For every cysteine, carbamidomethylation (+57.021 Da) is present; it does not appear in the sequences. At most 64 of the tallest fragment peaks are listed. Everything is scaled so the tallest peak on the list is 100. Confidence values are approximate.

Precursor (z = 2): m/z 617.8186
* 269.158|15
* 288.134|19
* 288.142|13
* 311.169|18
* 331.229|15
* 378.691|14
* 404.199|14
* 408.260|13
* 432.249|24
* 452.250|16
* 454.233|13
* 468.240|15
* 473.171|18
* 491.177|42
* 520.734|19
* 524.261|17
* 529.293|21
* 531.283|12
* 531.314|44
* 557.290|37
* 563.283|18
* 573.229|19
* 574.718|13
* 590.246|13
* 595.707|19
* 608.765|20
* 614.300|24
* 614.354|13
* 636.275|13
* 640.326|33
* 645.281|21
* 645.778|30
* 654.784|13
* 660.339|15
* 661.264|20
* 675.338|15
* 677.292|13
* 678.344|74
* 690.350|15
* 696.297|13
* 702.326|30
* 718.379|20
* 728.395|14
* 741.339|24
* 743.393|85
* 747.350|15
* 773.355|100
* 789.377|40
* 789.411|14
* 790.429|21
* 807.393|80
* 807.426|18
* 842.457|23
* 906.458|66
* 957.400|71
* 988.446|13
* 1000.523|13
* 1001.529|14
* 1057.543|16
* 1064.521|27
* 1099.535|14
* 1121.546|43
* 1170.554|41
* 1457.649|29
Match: LGGTVEM(ox)VDIGK
Confidence: 50%
Could also be: LGGTVEM(ox)VDLGK (prob. 50%)
These differ only by I and L, which have the same mass.
Observed mass: 1233.623 Da
Interpreted peaks, assuming the first: 743.39 = y7-CH4SO, 807.39 = y7, 678.34 = y6, 906.46 = y8, 531.31 = y5, 1121.55 = y11, 491.18 = int(EM(ox)VD), 789.38 = y7-H2O, 557.29 = b6, 640.33 = b7-CH4SO, 1064.52 = y10, 432.25 = y4, 842.46 = y8-CH4SO, 311.17 = b4-H2O, 524.26 = y10-NH3^2, 1057.54 = y11-CH4SO, 660.34 = y6-H2O, 1001.53 = y10-CH4SO iso1, 404.20 = y7^2, 614.35 = y6-CH4SO, 1000.52 = y10-CH4SO

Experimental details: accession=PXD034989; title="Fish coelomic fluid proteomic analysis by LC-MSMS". The proteins were cleaved with trypsin. Source instrument: timsTOF Pro.